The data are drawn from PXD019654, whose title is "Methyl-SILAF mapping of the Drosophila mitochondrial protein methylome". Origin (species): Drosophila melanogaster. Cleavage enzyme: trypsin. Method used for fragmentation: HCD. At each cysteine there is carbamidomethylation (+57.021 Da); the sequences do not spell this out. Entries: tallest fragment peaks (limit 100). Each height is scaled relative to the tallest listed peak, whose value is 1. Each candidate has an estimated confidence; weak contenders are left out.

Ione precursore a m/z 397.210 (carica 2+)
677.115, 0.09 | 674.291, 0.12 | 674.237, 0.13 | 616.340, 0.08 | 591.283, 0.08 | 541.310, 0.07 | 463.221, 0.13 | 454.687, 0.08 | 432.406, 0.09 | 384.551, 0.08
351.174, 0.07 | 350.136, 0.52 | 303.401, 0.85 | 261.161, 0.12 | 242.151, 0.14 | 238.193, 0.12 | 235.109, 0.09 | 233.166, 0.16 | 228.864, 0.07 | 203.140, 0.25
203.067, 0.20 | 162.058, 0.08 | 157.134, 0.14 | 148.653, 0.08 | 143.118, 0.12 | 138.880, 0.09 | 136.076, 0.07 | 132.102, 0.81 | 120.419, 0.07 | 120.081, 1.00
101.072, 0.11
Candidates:
1) SDFLQAL [fairly high, 95%]
Intensity explained: 58%
Bonds covered: 5 of 6
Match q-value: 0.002
Source protein: MICOS complex subunit Mic60 (Mitofilin, P91928)
Location: 687-693
Precursor neutral mass: 792.405 Da
Termini: one end was not made by the enzyme
Residues whose order the peaks leave open: S1-D2
What each peak is: 101.072 is Imm-Q, 120.081 is Imm-F, 132.102 is y1, 203.067 is b2, 203.140 is y2, 233.166 is int. FL-CO, 242.151 is int. LQ, 261.161 is int. FL, 350.136 is b3, 463.221 is b4, 591.283 is b5